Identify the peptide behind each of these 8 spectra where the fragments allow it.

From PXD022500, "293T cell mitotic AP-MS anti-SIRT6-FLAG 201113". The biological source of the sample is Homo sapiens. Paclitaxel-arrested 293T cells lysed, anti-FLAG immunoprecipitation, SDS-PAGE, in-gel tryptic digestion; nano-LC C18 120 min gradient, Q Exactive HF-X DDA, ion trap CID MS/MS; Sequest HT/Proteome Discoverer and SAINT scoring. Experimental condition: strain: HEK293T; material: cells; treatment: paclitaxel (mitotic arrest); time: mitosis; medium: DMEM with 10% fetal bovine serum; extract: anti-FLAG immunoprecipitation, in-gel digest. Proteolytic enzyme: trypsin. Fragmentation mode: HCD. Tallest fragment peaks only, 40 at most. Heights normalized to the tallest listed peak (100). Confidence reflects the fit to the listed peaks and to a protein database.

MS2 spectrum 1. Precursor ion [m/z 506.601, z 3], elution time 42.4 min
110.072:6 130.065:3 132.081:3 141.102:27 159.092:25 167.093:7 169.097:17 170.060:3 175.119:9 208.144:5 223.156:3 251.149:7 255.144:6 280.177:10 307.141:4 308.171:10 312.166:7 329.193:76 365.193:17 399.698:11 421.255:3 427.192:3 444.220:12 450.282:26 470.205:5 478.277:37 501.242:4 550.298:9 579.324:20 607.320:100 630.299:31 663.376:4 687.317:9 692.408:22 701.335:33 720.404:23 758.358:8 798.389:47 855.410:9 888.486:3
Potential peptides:
- (cam)-HLGLEIPAWDGPR, probability 55%
- H(cam)LGLEIPAWDGPR, probability 15%
Too few site-determining ions to place the modification firmly.
Measured neutral mass: 1516.781 Da
What each peak is, taking the likeliest candidate: immonium H 110.072, internal PA-CO 141.102, immonium W 159.092, a1 167.093, internal PA 169.097, y1 175.119, y2-NH3 255.144, a2 280.177, y5-NH3^2+ 307.141, b2 308.171, y3-NH3 312.166, y3 329.193, b3 365.193, y7^2+ 399.698, y4-NH3 427.192, y4 444.220, a4 450.282, internal PAWD 470.205, b4 478.277, a5 579.324, b5 607.320, y5 630.299, a6 692.408, y6 701.335, b6 720.404, y7 798.389, b8 888.486

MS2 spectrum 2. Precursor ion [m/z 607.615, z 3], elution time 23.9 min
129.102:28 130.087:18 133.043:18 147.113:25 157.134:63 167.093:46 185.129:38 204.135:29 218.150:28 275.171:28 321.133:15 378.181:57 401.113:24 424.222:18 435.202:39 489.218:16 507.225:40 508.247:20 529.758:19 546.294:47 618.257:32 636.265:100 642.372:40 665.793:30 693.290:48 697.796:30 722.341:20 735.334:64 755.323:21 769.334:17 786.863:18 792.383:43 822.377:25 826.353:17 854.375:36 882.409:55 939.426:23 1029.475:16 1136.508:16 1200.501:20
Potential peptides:
- LAELH(cam)GNM(ox)FVEEC(cam)AK, probability 70%
Measured neutral mass: 1819.823 Da
What each peak is: y1-H2O 129.102, y1-NH3 130.087, immonium C(cam) 133.043, y1 147.113, a2 157.134, b2 185.129, y2 218.150, y3 378.181, y4-H2O 489.218, y4 507.225, y5-H2O 618.257, y5 636.265, y11-CH4SO^2+ 665.793, y11^2+ 697.796, y6 735.334, y14-CH4SO^2+ 822.377, y14^2+ 854.375, y7 882.409, y10-CH4SO 1136.508, y10 1200.501

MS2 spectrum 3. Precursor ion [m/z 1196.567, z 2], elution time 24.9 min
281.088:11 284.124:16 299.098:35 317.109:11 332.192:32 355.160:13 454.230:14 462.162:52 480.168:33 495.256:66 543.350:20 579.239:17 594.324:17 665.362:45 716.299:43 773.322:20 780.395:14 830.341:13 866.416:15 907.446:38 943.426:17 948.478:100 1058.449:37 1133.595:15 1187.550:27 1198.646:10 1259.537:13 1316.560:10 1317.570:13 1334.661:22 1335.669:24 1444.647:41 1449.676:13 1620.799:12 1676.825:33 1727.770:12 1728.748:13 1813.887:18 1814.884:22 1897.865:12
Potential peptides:
- (fo)-NSSYVHGGLDSNGKPADAVYGQK, probability 85%
Modifications: formylation on the N-terminus | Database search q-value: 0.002 | Measured neutral mass: 2391.119 Da
What each peak is: internal PAD 284.124, b3-H2O 299.098, b3 317.109, y3 332.192, internal PADA 355.160, internal PADAV 454.230, b4-H2O 462.162, b4 480.168, y4 495.256, b5 579.239, y5 594.324, y6 665.362, b6 716.299, b7 773.322, y7 780.395, b8 830.341, y18^2+ 907.446, b9 943.426, y9 948.478, b10 1058.449, y11 1133.595, p-H2O^2+ 1187.550, b12 1259.537, b13 1316.560, b13 isotope 1317.570, y13 1334.661, y13 isotope 1335.669, b14 1444.647, y17 1676.825, b17 1727.770, y18 1813.887, y18 isotope 1814.884, b19 1897.865

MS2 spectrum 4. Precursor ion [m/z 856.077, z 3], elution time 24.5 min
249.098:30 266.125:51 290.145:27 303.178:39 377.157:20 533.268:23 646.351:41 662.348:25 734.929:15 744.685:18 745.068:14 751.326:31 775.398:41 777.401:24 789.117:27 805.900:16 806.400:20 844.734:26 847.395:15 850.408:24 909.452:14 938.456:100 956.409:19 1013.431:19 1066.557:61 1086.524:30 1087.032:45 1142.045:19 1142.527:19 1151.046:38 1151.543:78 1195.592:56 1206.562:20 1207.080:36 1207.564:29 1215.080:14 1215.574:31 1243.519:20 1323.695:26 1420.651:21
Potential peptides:
- HQEGE(cam)IFDTEKEKYEITEQR, probability 50%
- HQEGEIFDTE(cam)KEKYEITEQR, probability 15%
- HQEGEIFD(cam)TEKEKYEITEQR, probability 10%
Too few site-determining ions to place the modification firmly.
Measured neutral mass: 2565.209 Da
What each peak is, taking the likeliest candidate: b2-NH3 249.098, b2 266.125, y2 303.178, b3-H2O 377.157, y4 533.268, y5 646.351, y10^2+ 662.348, y6 775.398, y12^2+ 777.401, y7 938.456, b8 1013.431, y8 1066.557, y17^2+ 1086.524, y17^2+ isotope 1087.032, y18-H2O^2+ 1142.045, y18-NH3^2+ 1142.527, y18^2+ 1151.046, y18^2+ isotope 1151.543, y9 1195.592, y19-NH3^2+ 1206.562, y19^2+ 1215.080, y19^2+ isotope 1215.574, b10 1243.519, y10 1323.695

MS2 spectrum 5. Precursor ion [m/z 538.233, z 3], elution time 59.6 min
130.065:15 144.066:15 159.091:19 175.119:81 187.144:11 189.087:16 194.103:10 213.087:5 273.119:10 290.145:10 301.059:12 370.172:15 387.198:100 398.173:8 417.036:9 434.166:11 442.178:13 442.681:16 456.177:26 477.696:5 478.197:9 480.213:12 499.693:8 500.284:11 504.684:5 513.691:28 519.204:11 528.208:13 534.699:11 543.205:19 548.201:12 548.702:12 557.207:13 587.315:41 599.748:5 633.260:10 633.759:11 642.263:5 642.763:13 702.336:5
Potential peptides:
- DTILDWEDSLPDR + a calcium ion in place of two protons (+37.947 Da) (site open), probability 90%
Measured neutral mass: 1611.677 Da
What each peak is: immonium W 159.091, y1 175.119, a2 189.087, y3^2+ 194.103, internal PD 213.087, y2-NH3 273.119, y2 290.145, y3-NH3 370.172, y3 387.198, y4 500.284, y8-H2O^2+ 519.204, y8^2+ 528.208, y5 587.315, y10-H2O^2+ 633.260, y10-H2O^2+ isotope 633.759, y10^2+ 642.263, y6 702.336

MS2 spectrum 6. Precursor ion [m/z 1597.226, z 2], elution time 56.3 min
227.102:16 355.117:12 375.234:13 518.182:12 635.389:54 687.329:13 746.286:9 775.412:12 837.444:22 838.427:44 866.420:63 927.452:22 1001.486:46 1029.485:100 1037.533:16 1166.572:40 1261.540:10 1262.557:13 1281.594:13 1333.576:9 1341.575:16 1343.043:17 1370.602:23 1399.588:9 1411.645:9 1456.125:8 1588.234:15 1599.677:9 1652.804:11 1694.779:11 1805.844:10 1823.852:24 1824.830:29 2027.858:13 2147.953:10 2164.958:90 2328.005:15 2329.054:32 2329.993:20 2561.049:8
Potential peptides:
- ALVLDC(cam)H(cam)YPEDEVGQEDEAESDIFSIR, probability 40%
Measured neutral mass: 3192.437 Da
What each peak is: internal PE 227.102, internal C(cam)H(cam) 355.117, y3 375.234, internal C(cam)H(cam)Y 518.182, y5 635.389, y7 837.444, a7 838.427, b7 866.420, a8 1001.486, b8 1029.485, y9 1037.533, y10 1166.572, y21^2+ 1261.540, y11 1281.594, y22^2+ 1341.575, b11 1370.602, p-H2O^2+ 1588.234, y15 1694.779, y16-H2O 1805.844, y16 1823.852, b17 2027.858, y19-NH3 2147.953, y19 2164.958, y20 2328.005

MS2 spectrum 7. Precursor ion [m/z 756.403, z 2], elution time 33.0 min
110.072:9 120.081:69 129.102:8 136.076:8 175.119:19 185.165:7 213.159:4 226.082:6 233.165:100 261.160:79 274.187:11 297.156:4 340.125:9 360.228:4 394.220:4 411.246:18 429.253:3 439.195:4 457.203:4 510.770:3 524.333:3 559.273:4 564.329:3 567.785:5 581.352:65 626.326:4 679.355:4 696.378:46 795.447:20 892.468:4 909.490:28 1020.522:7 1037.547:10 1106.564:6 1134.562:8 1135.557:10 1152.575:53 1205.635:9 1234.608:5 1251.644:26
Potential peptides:
- FLVS(fo)QNVDGLHVR, probability 90%
Modifications: formylation on S4 | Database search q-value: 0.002 | Measured neutral mass: 1510.791 Da
What each peak is: immonium H 110.072, immonium F 120.081, y1 175.119, internal LV-CO 185.165, internal LV 213.159, a2 233.165, b2 261.160, y2 274.187, b3 360.228, y3-NH3 394.220, y3 411.246, internal VS(fo)QN 457.203, y4 524.333, y5-NH3 564.329, y10-H2O^2+ 567.785, y5 581.352, y11^2+ 626.326, y6-NH3 679.355, y6 696.378, y7 795.447, y8-NH3 892.468, y8 909.490, y9-NH3 1020.522, y9 1037.547, y10-H2O 1134.562, y10-NH3 1135.557, y10 1152.575, y11-NH3 1234.608, y11 1251.644

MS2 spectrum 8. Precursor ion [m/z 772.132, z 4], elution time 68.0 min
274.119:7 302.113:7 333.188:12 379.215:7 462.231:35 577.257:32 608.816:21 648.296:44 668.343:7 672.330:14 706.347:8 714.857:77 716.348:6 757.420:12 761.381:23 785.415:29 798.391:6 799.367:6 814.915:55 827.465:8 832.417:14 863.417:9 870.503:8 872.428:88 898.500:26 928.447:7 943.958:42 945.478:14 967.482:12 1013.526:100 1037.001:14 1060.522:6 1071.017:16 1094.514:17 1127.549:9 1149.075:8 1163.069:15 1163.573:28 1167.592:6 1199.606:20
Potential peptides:
- GELRDTILDWE(me)DSLPDRDLALADEASR, probability 85%
Modifications: methylation on E11 | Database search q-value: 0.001 | Measured neutral mass: 3084.499 Da
What each peak is: internal DW-CO 274.119, internal DW 302.113, y3 333.188, y4 462.231, y5 577.257, y11^2+ 608.816, y6 648.296, b6 672.330, y13-NH3^2+ 706.347, y13^2+ 714.857, a7 757.420, y7 761.381, b7 785.415, y15^2+ 814.915, y8 832.417, y16-H2O^2+ 863.417, a8 870.503, y16^2+ 872.428, b8 898.500, y17^2+ 943.958, b9 1013.526, y18^2+ 1037.001, y10 1060.522, b18^2+ 1071.017, y19^2+ 1094.514, b19^2+ 1127.549, b20^2+ 1163.069, b20^2+ isotope 1163.573, b10 1199.606